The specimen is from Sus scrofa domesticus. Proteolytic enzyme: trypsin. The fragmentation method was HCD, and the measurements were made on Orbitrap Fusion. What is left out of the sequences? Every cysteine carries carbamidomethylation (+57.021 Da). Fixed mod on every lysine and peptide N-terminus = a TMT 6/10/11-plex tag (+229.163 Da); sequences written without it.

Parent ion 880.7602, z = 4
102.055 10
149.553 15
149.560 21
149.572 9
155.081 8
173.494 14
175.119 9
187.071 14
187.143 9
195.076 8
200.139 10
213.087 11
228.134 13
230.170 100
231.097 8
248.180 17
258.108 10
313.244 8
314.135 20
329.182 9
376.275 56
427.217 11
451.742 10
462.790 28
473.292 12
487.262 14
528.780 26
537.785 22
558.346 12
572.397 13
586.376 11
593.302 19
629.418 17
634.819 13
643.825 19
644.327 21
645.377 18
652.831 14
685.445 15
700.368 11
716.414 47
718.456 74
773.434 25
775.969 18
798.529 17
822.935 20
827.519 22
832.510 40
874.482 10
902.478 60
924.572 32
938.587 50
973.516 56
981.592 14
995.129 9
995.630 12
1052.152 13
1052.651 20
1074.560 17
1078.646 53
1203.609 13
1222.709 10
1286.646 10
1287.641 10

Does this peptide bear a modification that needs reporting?
No, none.

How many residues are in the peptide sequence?
A total of 28 residues.

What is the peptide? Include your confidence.
LTNSAGEATETLNIIVLDKPGPPTGPVK, firm

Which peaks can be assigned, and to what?
230.170,intact tag
718.456,y10^2+
902.478,b7
973.516,b8
376.275,y1
1078.646,y9
938.587,y14^2+
716.414,b5
832.510,y12^2+
924.572,y7
462.790,y7^2+
773.434,b6
827.519,y6
1052.651,y16^2+ iso1
775.969,y11^2+
645.377,b4
1074.560,b9
629.418,y4
685.445,VLDK internal
187.071,GE internal
981.592,y8
572.397,y3
1203.609,b10
228.134,LN internal
1052.152,y16^2+
473.292,DK internal
558.346,b3
995.630,y15^2+ iso1
213.087,TE-18 internal
586.376,LDK internal
874.482,a7
1287.641,b11-18 iso1
200.139,LN-28 internal
1286.646,b11-18
258.108,AGE internal
102.055,imm(E)
329.182,TLN internal
995.129,y15^2+
155.081,PG internal
231.097,TE internal